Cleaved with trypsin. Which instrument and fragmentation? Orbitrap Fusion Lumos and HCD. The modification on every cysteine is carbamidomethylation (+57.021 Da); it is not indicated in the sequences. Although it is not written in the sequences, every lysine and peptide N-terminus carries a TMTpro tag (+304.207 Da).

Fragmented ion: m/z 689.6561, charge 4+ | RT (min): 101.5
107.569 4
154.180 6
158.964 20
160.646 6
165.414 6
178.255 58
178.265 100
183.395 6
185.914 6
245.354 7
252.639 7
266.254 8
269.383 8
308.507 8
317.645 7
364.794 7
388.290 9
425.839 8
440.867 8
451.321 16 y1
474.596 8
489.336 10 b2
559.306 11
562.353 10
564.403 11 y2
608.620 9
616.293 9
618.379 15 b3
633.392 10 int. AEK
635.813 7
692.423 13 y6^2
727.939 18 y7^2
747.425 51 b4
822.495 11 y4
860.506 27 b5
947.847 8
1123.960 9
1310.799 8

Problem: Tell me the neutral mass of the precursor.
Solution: A neutral mass of 2754.595 Da follows from (m/z − 1.00728) × 4.

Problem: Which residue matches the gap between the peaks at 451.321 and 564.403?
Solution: Gap 113.082: leucine or isoleucine (L/I), residue mass 113.084.

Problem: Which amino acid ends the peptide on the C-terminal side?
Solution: K, that is, lysine.

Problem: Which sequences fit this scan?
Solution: ALEELQEAIAEKEELK
Reliability: 0.99